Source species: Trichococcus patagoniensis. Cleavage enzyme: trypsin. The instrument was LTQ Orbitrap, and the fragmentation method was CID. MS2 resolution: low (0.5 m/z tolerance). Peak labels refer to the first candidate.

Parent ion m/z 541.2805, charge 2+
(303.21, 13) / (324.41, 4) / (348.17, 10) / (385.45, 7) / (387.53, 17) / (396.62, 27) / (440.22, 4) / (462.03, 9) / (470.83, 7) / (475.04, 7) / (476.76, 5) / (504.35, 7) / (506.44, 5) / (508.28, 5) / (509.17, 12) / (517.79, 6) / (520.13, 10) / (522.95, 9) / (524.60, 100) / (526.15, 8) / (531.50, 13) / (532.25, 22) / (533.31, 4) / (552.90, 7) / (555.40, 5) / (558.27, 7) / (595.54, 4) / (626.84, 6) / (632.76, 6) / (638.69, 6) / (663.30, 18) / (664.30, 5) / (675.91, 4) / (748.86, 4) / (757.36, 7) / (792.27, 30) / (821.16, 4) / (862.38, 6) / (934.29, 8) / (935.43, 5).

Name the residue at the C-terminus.
Lysine (K)

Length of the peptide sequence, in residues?
A total of 11 residues.

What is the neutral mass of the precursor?
The m/z less the proton mass (1.00728), all multiplied by 2, is 1080.546 Da.

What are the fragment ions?
348.17 = y7(2+), 792.27 = y8, 387.53 = b4, 524.60 = b5, 385.45 = y4-17, 506.44 = b5-18, 532.25 = precursor-18(2+)

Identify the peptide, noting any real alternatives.
  SAMPHGVASPK - 98%